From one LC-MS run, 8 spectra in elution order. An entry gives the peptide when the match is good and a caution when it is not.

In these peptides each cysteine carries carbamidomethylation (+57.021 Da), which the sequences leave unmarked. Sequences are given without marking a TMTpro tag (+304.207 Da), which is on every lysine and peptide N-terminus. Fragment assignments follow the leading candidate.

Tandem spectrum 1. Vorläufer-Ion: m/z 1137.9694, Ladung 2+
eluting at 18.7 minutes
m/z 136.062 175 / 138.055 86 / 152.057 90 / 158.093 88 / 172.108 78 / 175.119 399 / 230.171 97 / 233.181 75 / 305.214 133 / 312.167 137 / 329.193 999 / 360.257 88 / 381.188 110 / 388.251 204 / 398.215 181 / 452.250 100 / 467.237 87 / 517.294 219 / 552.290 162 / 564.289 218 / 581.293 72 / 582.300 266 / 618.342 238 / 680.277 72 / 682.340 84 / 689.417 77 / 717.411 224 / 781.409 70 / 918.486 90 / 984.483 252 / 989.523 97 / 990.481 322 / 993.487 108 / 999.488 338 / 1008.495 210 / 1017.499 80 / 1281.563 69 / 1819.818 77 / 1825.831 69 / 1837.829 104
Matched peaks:
y1-NH3 158.093
y1 175.119
cleaved tag 305.214
y3-NH3 312.167
y3 329.193
y4-H3PO4 398.215
b1 452.250
b2-CH4SO 517.294
b2 581.293
y6-H3PO4 582.300
b3-CH4SO 618.342
y6 680.277
b3 682.340
b4-CH4SO 717.411
b4 781.409
Interpretation: M[Oxidation]ETVS[Phospho]NASSSSNPSS[Phospho]PGR
Confidence in the match: very low
Runners-up: M[Oxidation]ETVSNAS[Phospho]SSSNPSS[Phospho]PGR (very low); M[Oxidation]ETVSNASS[Phospho]SSNPSS[Phospho]PGR (very low); M[Oxidation]ETVSNASSS[Phospho]SNPSS[Phospho]PGR (very low)
The site of the modification is ambiguous.

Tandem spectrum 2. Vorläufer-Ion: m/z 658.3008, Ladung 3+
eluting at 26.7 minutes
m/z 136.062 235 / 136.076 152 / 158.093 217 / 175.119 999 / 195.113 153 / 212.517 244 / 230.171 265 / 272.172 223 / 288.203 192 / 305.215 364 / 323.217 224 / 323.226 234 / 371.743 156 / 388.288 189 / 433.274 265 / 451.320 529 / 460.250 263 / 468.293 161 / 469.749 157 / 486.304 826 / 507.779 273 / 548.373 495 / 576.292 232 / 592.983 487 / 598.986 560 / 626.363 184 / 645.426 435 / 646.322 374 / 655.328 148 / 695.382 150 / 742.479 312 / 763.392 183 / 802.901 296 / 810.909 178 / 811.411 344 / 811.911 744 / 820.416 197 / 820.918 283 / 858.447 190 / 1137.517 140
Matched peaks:
imm. Y 136.076
y1-NH3 158.093
y1 175.119
y2 288.203
cleaved tag 305.215
b1 433.274
b5^2 460.250
y4-H2O 468.293
y4 486.304
b7-H3PO4^2 576.292
y6-H3PO4 626.363
b4 763.392
Interpretation: QQSDRYS[Phospho]AS[Phospho]PTLR
Confidence in the match: high
Runners-up: QQSDRY[Phospho]SAS[Phospho]PTLR (very low)
The site of the modification is ambiguous.
Molecular formula: C70[13C]7H128N22[15N]2O32P2
Protein match: Proliferation marker protein Ki-67 (Mki67, E9PVX6)
Taxon: Mus musculus

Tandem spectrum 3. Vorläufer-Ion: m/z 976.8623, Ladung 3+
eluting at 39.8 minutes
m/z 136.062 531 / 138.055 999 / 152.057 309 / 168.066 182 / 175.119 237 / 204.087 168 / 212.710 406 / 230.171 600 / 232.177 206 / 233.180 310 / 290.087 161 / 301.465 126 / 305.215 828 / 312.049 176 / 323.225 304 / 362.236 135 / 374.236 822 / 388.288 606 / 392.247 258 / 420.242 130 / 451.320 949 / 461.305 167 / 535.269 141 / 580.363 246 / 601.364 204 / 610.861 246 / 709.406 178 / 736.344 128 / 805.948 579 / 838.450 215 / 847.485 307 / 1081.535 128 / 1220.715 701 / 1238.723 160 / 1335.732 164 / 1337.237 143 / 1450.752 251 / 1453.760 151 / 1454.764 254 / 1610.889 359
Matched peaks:
cleaved tag 305.215
y1 451.320
y2 580.363
b6-H3PO4^2 610.861
y3 709.406
y8^2 805.948
y4 838.450
int PTKTD 847.485
y6 1081.535
b6-H3PO4 1220.715
y8 1610.889
Interpretation: S[Phospho]PTKTDPKNEEEEK
Confidence in the match: moderate
Runners-up: SPT[Phospho]KTDPKNEEEEK (very low); SPTKT[Phospho]DPKNEEEEK (very low)
The site of the modification is ambiguous.

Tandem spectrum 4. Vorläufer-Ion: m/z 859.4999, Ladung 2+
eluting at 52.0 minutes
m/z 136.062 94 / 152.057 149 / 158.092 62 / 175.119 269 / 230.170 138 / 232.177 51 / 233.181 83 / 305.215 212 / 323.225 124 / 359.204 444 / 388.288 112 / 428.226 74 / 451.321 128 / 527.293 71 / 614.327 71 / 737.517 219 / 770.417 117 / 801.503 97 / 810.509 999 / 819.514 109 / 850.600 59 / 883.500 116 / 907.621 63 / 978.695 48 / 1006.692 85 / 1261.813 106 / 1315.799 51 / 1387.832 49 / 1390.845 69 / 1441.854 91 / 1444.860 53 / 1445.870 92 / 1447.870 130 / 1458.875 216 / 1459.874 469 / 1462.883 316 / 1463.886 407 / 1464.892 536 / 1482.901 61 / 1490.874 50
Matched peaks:
y1-NH3 158.092
y1 175.119
cleaved tag 305.215
y3 359.204
y4-H3PO4 428.226
y5-H3PO4 527.293
y6-H3PO4 614.327
b1 737.517
y8-H3PO4 770.417
p-H3PO4^2 810.509
b2 850.600
y9-H3PO4 883.500
b3 907.621
a4 978.695
b4 1006.692
b7-H3PO4 1261.813
Interpretation: KLGVSVS[Phospho]PSR
Confidence in the match: very high
Molecular formula: C60[13C]14H131N16[15N]4O23P
Protein match: Zinc finger CCCH domain-containing protein 18 (Zc3h18, Q0P678)
Taxon: Mus musculus

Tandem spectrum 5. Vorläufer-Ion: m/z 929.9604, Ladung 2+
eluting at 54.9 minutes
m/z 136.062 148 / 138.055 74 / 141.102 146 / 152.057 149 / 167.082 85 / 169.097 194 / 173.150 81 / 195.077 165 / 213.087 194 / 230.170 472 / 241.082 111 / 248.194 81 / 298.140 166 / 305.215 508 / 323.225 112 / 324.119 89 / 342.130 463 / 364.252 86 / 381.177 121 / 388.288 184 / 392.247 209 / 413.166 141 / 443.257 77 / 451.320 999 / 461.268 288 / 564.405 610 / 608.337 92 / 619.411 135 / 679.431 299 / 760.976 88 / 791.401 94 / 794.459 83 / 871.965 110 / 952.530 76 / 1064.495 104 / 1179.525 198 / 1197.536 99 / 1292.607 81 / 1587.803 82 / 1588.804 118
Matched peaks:
cleaved tag 305.215
a1 364.252
b1 392.247
y1 451.320
b2-H3PO4 461.268
y2 564.405
b3-H3PO4 608.337
y3 679.431
y4 794.459
y6 952.530
b9-H3PO4 1197.536
Interpretation: SS[Phospho]FSNSADDIK
Confidence in the match: moderate
Runners-up: SSFS[Phospho]NSADDIK (very low)
The site of the modification is ambiguous.
Protein match: Chromobox protein homolog 5 (Cbx5, Q61686)
Taxon: Mus musculus

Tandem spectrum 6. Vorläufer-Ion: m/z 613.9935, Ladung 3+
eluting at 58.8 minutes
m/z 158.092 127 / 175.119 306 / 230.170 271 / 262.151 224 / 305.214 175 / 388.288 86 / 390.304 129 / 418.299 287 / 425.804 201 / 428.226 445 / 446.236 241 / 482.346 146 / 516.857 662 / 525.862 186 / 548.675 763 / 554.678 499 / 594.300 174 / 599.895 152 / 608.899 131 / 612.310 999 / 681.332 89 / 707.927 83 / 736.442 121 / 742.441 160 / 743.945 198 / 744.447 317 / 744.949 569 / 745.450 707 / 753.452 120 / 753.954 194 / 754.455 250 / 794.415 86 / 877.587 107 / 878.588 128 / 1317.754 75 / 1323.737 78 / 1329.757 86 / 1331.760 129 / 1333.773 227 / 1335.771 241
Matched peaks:
y1-NH3 158.092
y1 175.119
y2 262.151
cleaved tag 305.214
a1 390.304
b1 418.299
b2^2 425.804
y4-H2O 428.226
y4 446.236
b3^2 482.346
b4-H3PO4^2 516.857
y6-H3PO4 612.310
Interpretation: LKLS[Phospho]PS[Phospho]PSSR
Confidence in the match: moderate
Runners-up: LKLS[Phospho]PSPS[Phospho]SR (very low)
The site of the modification is ambiguous.

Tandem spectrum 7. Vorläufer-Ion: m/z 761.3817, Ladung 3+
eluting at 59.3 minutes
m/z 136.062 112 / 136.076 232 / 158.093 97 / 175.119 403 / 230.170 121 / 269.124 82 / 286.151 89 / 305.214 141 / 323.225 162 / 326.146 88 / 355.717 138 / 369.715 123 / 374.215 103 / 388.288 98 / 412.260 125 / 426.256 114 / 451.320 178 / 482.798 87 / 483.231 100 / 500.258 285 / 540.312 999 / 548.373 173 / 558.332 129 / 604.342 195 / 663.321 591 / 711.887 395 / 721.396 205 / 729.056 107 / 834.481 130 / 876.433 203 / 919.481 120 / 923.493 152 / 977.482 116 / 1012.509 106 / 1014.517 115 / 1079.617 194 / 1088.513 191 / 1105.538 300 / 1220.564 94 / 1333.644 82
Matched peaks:
imm. Y 136.076
y1-NH3 158.093
y1 175.119
y2-NH3 286.151
cleaved tag 305.214
b3^2 369.715
y3 374.215
b4^2 426.256
b5^2 482.798
y5-H3PO4 500.258
b6^2 540.312
b2-NH3 558.332
b7^2 604.342
y6-H3PO4 663.321
b9^2 711.887
b3-NH3 721.396
b4-NH3 834.481
y8-H3PO4 876.433
y9-H3PO4 977.482
b6 1079.617
y10-H3PO4 1105.538
y11-H3PO4 1220.564
y12-H3PO4 1333.644
Interpretation: RNYILDQTNVYGS[Phospho]AQR
Confidence in the match: very high
Molecular formula: C89[13C]7H154N27[15N]2O33P
Protein match: Heterogeneous nuclear ribonucleoprotein U-like protein 1 (Hnrnpul1, Q8VDM6)
Taxon: Mus musculus

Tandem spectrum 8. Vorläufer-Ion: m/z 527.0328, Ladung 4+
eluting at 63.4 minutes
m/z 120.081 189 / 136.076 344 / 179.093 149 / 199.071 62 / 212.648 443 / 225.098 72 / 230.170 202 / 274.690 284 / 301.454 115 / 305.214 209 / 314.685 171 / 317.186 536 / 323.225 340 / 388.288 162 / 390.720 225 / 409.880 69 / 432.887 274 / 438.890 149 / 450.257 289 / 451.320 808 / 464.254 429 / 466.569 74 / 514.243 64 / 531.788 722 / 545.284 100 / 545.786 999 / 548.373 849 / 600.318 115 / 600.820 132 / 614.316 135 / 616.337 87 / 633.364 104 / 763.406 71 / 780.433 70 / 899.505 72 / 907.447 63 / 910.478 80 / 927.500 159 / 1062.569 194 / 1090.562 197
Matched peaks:
imm. F 120.081
imm. Y 136.076
int HS 225.098
y2^2 274.690
cleaved tag 305.214
b3^2 317.186
b4^2 390.720
b7^3 409.880
b8^3 438.890
y1 451.320
b5^2 464.254
b6^2 545.786
y2 548.373
b7^2 614.316
b3-NH3 616.337
b3 633.364
b4-NH3 763.406
b4 780.433
a5 899.505
b5-NH3 910.478
b5 927.500
a6 1062.569
b6 1090.562
Interpretation: RGDFFYHSENPK
Confidence in the match: very high
Molecular formula: C84[13C]14H143N21[15N]4O26
Protein match: Transmembrane protein 43 (Tmem43, Q9DBS1)
Taxon: Mus musculus

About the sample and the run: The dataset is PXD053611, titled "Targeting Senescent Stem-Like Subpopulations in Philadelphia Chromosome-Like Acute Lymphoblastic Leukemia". This sample is of Mus musculus origin. Sample conditions: run type: fraction series; material: leukemia cells from xenograft; health: CRLF2-rearranged Ph-like B-cell acute lymphoblastic leukemia; treatment: ruxolitinib in vivo; extract: TiO2 phosphopeptide enrichment; mixed channels: ruxolitinib 0, 3, 7, 28, 56 days in two xenograft models; fraction: 12. Proteins were cut into peptides with trypsin. Instrument: Q Exactive HF, HCD.